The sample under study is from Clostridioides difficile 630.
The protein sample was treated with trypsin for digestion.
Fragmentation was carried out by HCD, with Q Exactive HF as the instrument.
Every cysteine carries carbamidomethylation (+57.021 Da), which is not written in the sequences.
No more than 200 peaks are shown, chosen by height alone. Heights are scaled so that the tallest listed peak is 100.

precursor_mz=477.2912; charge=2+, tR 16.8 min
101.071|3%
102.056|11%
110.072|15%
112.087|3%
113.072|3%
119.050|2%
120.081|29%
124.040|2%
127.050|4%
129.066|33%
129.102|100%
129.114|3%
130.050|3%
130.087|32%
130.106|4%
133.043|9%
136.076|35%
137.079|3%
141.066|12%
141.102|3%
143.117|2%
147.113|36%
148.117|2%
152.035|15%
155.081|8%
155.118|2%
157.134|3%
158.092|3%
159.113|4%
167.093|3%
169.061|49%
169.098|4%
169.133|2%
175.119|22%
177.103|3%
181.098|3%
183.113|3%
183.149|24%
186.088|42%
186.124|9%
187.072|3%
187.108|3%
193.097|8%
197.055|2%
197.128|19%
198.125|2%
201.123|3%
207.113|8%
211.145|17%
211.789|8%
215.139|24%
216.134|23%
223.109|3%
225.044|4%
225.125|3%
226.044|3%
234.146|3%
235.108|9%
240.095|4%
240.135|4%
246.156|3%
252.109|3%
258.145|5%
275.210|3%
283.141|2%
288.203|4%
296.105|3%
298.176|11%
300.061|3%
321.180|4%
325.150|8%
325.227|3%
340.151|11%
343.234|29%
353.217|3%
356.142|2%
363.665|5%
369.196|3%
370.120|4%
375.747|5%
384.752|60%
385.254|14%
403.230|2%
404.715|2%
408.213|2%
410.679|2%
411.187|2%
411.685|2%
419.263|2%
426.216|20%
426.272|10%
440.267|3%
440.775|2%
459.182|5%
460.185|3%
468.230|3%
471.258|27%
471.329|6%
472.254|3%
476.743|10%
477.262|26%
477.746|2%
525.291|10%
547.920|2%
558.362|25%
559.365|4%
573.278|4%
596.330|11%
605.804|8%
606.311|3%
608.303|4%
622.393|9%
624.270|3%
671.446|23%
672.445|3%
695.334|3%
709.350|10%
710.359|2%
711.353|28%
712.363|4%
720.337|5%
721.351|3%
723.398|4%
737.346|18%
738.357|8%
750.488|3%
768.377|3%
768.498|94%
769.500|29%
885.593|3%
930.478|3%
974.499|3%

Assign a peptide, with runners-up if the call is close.
GQPLSKPVK (0.99)

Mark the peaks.
147.113,y1 +K
343.234,y3 +PV
471.329,y4 +K
558.362,y5 +S
671.446,y6 +L
768.498,y7 +P
384.752,y7²⁺
186.088,b2 +GQ
283.141,b3 +P
129.102,y1-H2O
130.087,y1-NH3
750.488,y7-H2O
375.747,y7-H2O²⁺
440.267,y8-NH3²⁺
169.061,b2-NH3
158.092,a2
298.176,int(PLS)
426.272,int(PLSK)
622.393,int(PLSKPV)
101.071,immonium Q
148.117,y1 13C
385.254,y7²⁺ 13C
559.365,y5 13C
672.445,y6 13C
769.500,y7 13C

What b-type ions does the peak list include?
b2 and b3.

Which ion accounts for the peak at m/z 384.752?
It is y7²⁺ at m/z 384.752: the last 7 residues (PLSKPVK), charge 2+.